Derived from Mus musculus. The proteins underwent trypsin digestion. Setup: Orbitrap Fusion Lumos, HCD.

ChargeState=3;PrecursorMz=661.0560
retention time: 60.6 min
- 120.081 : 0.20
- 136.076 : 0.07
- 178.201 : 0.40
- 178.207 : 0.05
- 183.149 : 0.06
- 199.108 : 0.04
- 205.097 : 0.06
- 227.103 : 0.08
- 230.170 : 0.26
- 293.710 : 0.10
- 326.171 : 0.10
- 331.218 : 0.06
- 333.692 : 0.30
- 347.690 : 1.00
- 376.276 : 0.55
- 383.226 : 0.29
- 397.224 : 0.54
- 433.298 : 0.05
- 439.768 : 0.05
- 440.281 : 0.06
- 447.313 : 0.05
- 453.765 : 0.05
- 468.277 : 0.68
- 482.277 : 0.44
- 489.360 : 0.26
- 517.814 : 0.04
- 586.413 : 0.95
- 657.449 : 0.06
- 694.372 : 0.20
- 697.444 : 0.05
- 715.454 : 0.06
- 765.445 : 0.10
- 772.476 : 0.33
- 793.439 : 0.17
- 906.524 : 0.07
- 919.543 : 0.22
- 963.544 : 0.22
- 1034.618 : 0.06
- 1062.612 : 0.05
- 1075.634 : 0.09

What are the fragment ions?
376.276: y(1) +K[TMT6plex]
489.360: y(2) +L
586.413: y(3) +P
293.710: y(3) 2+
715.454: y(4) +E
772.476: y(5) +G
919.543: y(6) +F
1075.634: y(8) +GV
331.218: b(1) +[TMT6plex]-T
468.277: b(2) +H
694.372: b(4) +PE
347.690: b(4) 2+
793.439: b(5) +V
397.224: b(5) 2+
906.524: b(6) +I
453.765: b(6) 2+
963.544: b(7) +G
482.277: b(7) 2+
1062.612: b(8) +V
697.444: y(4)-H2O
440.281: a(2)
765.445: a(5)
1034.618: a(8)
199.108: int(PE-CO)
205.097: int(FG)
227.103: int(PE)
326.171: int(PEV)
120.081: imm(F)
230.170: cleaved tag

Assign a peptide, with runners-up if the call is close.
[TMT6plex]-THPEVIGVFGEPLK[TMT6plex]
Probability: 99%

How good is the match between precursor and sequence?
The calculated m/z comes out at 661.0556, for an error of +0.6 ppm.

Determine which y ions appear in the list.
y1, y2, y3, y4, y5, y6 and y8.

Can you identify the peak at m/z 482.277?
That's b(7) 2+ at m/z 482.277, in other words the first 7 residues (THPEVIG), charge 2+.

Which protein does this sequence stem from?
Mitochondrial import inner membrane translocase subunit Tim21 (Timm21, Q8CCM6), residues 149 to 162.